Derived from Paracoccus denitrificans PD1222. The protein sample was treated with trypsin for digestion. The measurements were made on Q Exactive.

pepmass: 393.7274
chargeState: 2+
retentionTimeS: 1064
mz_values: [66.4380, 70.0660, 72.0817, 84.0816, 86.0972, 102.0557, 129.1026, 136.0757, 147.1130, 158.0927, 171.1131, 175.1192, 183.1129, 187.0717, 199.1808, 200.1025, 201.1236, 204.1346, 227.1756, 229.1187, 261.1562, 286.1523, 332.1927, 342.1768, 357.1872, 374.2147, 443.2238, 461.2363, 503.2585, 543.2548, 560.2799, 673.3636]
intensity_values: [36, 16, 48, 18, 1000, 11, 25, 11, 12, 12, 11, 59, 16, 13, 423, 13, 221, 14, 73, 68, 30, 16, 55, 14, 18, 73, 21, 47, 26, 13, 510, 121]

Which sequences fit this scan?
LLGEAQR
Est. probability: 99%

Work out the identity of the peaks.
86.0972 (imm(L/I)), 102.0557 (imm(E)), 158.0927 (y1-NH3), 171.1131 (int. LG), 175.1192 (y1), 187.0717 (int. GE), 199.1808 (a2), 200.1025 (int. AQ), 227.1756 (b2), 286.1523 (y2-NH3), 357.1872 (y3-NH3), 374.2147 (y3), 503.2585 (y4), 543.2548 (y5-NH3), 560.2799 (y5), 673.3636 (y6)

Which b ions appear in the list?
b2.

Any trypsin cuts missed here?
Zero missed sites.

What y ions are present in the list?
y1, y3, y4, y5 and y6.

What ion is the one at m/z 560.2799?
m/z 560.2799 is labelled y5, which refers to the last 5 residues (GEAQR), charge 1+.